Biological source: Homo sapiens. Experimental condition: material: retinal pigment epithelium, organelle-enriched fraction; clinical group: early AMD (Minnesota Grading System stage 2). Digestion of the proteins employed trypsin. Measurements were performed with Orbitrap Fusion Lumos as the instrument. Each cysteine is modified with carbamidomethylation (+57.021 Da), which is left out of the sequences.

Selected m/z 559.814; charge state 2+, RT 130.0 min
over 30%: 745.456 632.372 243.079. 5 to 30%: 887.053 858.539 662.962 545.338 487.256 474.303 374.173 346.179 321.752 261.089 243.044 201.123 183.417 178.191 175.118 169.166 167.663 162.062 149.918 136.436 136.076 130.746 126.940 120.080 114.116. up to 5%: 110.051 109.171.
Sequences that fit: {"(+42.01)-SMILSASVIR": 0.99}
Calculated monoisotopic mass: 1117.6165 Da | Matched intensity: 74% | Protein match: Vesicle-trafficking protein SEC22a (SEC22A, Q96IW7) | Position in protein: 2-11 | Species: Homo sapiens | Precursor neutral mass: 1117.613 Da | Order not fixed by the main ion series: S1-M2, S7-I9
Peaks accounted for:
m/z 175.118: y1
m/z 474.303: y4
m/z 545.338: y5
m/z 632.372: y6
m/z 745.456: y7
m/z 858.539: y8
m/z 261.089: b2
m/z 374.173: b3
m/z 487.256: b4
m/z 243.079: b2-H2O
m/z 346.179: a3
m/z 201.123: internal-LS